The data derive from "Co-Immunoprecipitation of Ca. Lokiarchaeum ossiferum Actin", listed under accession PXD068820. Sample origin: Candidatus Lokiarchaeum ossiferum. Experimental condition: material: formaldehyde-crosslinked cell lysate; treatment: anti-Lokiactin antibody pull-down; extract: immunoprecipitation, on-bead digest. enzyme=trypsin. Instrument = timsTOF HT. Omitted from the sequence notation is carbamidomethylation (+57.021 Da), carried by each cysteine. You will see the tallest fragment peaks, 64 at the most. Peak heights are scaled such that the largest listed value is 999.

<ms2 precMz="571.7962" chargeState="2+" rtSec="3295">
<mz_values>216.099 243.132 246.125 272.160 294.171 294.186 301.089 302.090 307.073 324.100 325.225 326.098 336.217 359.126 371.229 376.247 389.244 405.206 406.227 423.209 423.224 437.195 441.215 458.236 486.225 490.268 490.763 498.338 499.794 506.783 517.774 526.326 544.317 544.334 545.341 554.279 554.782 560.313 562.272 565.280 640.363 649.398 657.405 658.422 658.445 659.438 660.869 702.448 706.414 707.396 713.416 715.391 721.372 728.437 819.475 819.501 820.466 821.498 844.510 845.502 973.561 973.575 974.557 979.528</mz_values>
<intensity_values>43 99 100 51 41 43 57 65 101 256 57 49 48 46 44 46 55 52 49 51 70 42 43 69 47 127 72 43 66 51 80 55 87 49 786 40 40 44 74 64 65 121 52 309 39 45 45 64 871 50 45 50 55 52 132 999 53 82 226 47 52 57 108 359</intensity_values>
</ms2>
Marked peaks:
ion	m/z
y2	294.186
y3	423.224
y5	649.398
y6	706.414
y7	819.501
y8	979.528
y8^2	490.268
b2	324.100
Sequence: YCLGLLEFK
Certainty: 0.99
Alternatives: none
Formula: C54H83N11O14S
Precursor error: -5.5 ppm
Cleavages seen: 6 of 8
Species: Candidatus Lokiarchaeum
Order not shown by the fragments: F8-K9